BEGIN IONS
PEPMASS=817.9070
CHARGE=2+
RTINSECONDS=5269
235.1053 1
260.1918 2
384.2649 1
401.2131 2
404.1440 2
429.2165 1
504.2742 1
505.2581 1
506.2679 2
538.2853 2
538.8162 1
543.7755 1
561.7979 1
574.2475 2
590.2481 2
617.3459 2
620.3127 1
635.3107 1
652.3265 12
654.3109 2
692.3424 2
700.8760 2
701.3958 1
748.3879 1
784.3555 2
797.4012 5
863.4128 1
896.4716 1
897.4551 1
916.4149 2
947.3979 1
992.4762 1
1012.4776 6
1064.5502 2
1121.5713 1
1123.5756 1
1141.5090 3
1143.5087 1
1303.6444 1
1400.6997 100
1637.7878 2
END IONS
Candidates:
1. YAPPLTEDMLDELK: 0.99
Modifications: none; Molecular formula: C73H115N15O25S; Intensity explained: 72%; Protein match: Ferrochelatase, mitochondrial (hem15, O59786); Observed mass: 1633.799 Da; Order taken from the database: Y1-A2, L5-T6, D11-E12, L13-K14
Labelled peaks:
260.1918,y2
504.2742,y4
617.3459,y5
748.3879,y6
863.4128,y7
992.4762,y8
1303.6444,y11
652.3265,y11++
1400.6997,y12
235.1053,b2
429.2165,b4
692.3424,y12-NH3++
538.2853,internal-PPLTE

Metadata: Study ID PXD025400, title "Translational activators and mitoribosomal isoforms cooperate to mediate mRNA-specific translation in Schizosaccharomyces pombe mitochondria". The sample comes from Schizosaccharomyces pombe 927. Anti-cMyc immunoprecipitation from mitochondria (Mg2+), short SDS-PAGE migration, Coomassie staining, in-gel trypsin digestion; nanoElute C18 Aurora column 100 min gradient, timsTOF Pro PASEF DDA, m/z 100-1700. Experimental condition: material: mitochondria; extract: anti-cMyc immunoprecipitate. enzyme=trypsin. The instrument was timsTOF Pro.